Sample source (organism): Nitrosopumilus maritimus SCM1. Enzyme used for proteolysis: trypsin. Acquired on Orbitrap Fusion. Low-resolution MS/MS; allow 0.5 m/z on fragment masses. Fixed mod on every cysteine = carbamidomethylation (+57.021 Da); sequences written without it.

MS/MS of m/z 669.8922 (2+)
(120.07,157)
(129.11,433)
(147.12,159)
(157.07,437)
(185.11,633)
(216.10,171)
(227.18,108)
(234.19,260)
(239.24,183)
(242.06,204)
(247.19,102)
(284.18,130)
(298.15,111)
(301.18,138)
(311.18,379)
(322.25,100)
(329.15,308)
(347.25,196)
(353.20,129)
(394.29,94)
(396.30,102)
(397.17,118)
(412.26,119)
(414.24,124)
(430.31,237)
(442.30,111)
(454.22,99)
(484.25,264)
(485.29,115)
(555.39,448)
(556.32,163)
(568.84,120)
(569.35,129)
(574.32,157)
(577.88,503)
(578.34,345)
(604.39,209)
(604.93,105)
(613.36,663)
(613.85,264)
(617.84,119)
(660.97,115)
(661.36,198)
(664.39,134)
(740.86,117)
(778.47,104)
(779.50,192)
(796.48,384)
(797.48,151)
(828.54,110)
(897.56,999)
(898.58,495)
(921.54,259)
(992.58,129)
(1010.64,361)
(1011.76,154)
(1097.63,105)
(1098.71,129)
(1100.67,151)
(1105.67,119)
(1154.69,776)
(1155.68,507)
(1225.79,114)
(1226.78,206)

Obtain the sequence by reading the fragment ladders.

The 2+ precursor at m/z 669.8922 corresponds to a neutral mass of 1337.770 Da.

The y series is read from the C-terminus and starts from water plus a proton (19.018):
y1 147.12: +128.10 = K/Q
y2 234.19: +87.07 = S
y3 347.25: +113.06 = L/I
y4 484.25: +137.00 = H
y5 555.39: +71.14 = A
y7 796.48: +241.09 = possibly K/Q + L/I (order not shown)
y8 897.56: +101.08 = T
y9 1010.64: +113.08 = L/I
y10 1097.63: +86.99 = S
y11 1154.69: +57.06 = G
y12 1225.79: +71.10 = A
Intact peptide (MH+) less the final y ion: 112.99 = L/I

Starting from a proton (1.007), the b series reads from the N-terminus:
b2 185.11: +184.10 = possibly A + L/I, or P + S (order not shown)
b3 242.06: +56.95 = G
b4 329.15: +87.09 = S
b5 442.30: +113.15 = L/I
b? 992.58: +550.28 = a stretch that the mass alone does not identify
b? 1105.67: +113.09 = L/I
Interval from the last b ion to the full peptide (MH+ less H2O): 215.10 = possibly K/Q + S, or N + T (order not shown)

These singly charged ions give only part of the sequence: LAGSLT<241.09>AHLS(K/Q). Leu and Ile weigh the same, so both are written L.

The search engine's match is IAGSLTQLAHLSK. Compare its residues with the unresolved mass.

QL accounts for the 241.09 gap (calc. 241.143).
Its calculated mass is 1337.767 Da, and the precursor gives 1337.770.

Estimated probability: 99%
Ions assigned: y1-H2O = 129.11, y1 = 147.12, a2 = 157.07, b2 = 185.11, y2 = 234.19, b3 = 242.06, a4 = 301.18, b4-H2O = 311.18, b4 = 329.15, y3 = 347.25, a5 = 414.24, b5 = 442.30, y4 = 484.25, y4 isotope = 485.29, y5 = 555.39, y5 isotope = 556.32, y11++ = 577.88, y12++ = 613.36, p-H2O++ = 660.97, y7-H2O = 778.47, y7-NH3 = 779.50, y7 = 796.48, y7 isotope = 797.48, y8 = 897.56, y8 isotope = 898.58, b10 = 992.58, y9 = 1010.64, y9 isotope = 1011.76, y10 = 1097.63, b11 = 1105.67, y11 = 1154.69, y11 isotope = 1155.68, y12 = 1225.79